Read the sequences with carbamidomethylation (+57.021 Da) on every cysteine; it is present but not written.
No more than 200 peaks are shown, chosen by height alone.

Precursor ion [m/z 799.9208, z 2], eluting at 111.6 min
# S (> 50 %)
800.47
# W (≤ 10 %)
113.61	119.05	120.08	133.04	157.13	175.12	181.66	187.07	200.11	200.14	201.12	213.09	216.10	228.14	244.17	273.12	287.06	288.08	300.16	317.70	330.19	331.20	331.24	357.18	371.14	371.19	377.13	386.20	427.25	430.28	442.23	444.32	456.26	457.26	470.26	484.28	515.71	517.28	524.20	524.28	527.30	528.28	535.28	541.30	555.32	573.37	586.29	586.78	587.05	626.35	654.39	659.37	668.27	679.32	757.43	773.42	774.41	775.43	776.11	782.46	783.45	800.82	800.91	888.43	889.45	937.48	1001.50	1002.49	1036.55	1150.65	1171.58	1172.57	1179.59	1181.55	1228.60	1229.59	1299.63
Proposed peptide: NTGLLVM[Oxidation]NNVAPPSR
How sure: high
Explained intensity: 8% | Bonds covered: 7 of 14 | From protein: Anti-sigma-K factor RskA (rskA, P9WGX5) | Organism: Mycobacterium tuberculosis | Measured neutral mass: 1597.827 Da | Stretches of unproven order: N1-T2, L5-V6, M7-V10, P12-S14
Fragment annotation: y4+ (456.26), y1+ (175.12), y5+ (527.30), y10-CH4SO+ (1036.55), y4+ isotope (457.26), y9+ (1001.50), b2+ (216.10), b4+ (386.20), b3+ (273.12), y9+ isotope (1002.49)

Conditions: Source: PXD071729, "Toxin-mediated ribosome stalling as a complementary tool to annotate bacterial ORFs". Source species: Mycobacterium tuberculosis H37Rv. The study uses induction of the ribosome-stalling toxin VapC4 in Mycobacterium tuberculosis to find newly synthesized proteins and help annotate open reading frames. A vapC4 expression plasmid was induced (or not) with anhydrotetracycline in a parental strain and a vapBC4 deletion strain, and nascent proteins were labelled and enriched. The protease here was trypsin. The instrument used was Orbitrap Eclipse.